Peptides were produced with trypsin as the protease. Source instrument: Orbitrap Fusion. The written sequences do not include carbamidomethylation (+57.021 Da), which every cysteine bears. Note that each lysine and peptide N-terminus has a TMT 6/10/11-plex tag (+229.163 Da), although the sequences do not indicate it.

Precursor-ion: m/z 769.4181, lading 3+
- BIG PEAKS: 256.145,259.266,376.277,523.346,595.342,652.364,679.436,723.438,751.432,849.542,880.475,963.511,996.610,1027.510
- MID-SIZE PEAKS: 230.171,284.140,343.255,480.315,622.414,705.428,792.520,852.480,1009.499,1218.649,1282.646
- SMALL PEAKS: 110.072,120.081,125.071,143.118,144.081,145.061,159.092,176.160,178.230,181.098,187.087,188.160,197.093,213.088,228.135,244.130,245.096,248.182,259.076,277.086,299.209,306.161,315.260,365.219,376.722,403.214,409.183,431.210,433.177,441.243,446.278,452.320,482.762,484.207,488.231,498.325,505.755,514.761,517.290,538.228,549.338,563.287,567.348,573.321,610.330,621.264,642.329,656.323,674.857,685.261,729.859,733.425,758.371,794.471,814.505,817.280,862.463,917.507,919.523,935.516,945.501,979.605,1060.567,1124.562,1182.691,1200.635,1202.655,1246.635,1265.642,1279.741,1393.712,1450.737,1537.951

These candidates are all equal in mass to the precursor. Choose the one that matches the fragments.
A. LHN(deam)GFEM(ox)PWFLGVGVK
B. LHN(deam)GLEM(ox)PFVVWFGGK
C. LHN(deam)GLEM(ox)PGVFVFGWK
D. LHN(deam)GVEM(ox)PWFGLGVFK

Selected: D, LHN(deam)GVEM(ox)PWFGLGVFK.

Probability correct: 99%
Explained peaks:
ion	m/z
y1	376.277
y2	523.346
y3	622.414
y4	679.436
y5	792.520
y6	849.542
y7	996.610
y8	1182.691
y9	1279.741
b1	343.255
b2	480.315
b3	595.342
b4	652.364
b5	751.432
b6	880.475
b7	1027.510
b8	1124.562
b5-H2O	733.425
b6-H2O	862.463
b7-CH4SO	963.511
b7-H2O	1009.499
b8-CH4SO	1060.567
b10-CH4SO	1393.712
b11-CH4SO	1450.737
a1	315.260
a2	452.320
a3	567.348
a5	723.438
a6	852.480
int. GLG	228.135
int. M(ox)P	245.096
int. PW-CO	256.145
int. EM(ox)-H2O	259.076
int. EM(ox)	277.086
int. PW	284.140
int. HN(deam)GV	409.183
int. PWF	431.210
int. GVEM(ox)	433.177
int. PWFG	488.231
H immonium	110.072
F immonium	120.081
W immonium	159.092
whole tag	230.171